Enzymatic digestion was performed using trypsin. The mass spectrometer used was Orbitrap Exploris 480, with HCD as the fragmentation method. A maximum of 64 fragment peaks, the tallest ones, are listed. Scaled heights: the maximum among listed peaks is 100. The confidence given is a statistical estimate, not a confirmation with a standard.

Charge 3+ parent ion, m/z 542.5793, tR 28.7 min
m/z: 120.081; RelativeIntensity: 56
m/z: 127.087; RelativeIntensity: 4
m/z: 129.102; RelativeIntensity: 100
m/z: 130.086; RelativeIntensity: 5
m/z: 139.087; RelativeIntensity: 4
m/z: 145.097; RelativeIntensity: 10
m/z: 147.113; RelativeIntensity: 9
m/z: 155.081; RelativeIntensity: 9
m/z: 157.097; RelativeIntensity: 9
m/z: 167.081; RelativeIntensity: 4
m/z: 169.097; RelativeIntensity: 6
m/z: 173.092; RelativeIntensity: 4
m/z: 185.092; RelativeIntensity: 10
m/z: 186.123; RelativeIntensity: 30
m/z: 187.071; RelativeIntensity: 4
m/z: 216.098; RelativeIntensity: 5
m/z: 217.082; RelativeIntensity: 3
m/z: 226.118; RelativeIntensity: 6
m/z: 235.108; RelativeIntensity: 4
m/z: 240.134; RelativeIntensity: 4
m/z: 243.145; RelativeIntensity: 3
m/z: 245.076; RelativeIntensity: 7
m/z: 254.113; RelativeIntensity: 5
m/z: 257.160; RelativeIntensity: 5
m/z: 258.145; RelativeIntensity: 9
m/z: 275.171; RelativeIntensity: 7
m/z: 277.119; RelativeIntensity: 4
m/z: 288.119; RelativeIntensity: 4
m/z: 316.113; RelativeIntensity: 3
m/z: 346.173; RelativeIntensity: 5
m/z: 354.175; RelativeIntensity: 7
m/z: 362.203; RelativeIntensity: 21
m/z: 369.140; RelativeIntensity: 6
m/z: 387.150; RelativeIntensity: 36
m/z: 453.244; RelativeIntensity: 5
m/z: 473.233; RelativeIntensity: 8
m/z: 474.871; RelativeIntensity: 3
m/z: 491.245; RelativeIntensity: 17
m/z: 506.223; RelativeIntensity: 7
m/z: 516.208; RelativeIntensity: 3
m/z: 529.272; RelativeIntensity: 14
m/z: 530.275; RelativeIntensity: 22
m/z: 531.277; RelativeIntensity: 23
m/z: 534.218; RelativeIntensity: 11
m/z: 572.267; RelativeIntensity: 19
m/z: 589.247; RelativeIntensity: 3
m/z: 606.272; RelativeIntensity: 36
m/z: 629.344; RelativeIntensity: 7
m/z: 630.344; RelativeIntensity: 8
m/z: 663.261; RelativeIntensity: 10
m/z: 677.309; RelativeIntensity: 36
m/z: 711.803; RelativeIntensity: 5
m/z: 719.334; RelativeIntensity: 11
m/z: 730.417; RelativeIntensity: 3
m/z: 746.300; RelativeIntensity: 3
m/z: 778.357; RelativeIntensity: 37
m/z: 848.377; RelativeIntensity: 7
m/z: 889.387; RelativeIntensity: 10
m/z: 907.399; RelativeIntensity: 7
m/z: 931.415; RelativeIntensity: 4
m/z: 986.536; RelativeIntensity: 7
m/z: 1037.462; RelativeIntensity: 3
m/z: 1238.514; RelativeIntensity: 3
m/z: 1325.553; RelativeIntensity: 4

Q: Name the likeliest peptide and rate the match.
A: GKPSSDFETADESQK
How sure: confident
Other candidates: none in contention

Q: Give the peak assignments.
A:
m/z 129.102: y1-H2O
m/z 120.081: imm. F
m/z 778.357: y7
m/z 606.272: y5
m/z 387.150: int. PSSD
m/z 677.309: y6
m/z 186.123: b2
m/z 362.203: y3
m/z 572.267: b6
m/z 491.245: y4
m/z 719.334: b7
m/z 534.218: int. PSSDF
m/z 185.092: int. PS
m/z 889.387: y8-H2O
m/z 663.261: int. PSSDFE
m/z 147.113: y1
m/z 258.145: y2-NH3
m/z 157.097: int. PS-CO
m/z 473.233: y4-H2O
m/z 245.076: int. DE
m/z 907.399: y8
m/z 848.377: b8
m/z 275.171: y2
m/z 169.097: b2-NH3
m/z 711.803: y13-H2O²⁺
m/z 257.160: y2-H2O
m/z 216.098: int. SQ
m/z 130.086: y1-NH3
m/z 931.415: b9-H2O
m/z 277.119: int. FE
m/z 187.071: int. AD
m/z 1325.553: y12-H2O
m/z 173.092: y3-NH3²⁺
m/z 167.081: int. PS-H2O
m/z 288.119: int. TAD
m/z 1238.514: y11-H2O
m/z 316.113: int. ADE
m/z 217.082: int. ES
m/z 589.247: y5-NH3

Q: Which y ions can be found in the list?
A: y1, y2, y3, y4, y5, y6, y7 and y8.

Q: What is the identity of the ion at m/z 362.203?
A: The peak at m/z 362.203 is assigned to y3, which represents the last 3 residues (SQK), charge 1+.

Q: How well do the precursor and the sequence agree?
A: The calculated m/z equals 542.5812; accordingly, the error equals -3.4 ppm.

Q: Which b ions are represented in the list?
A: b2, b6, b7 and b8.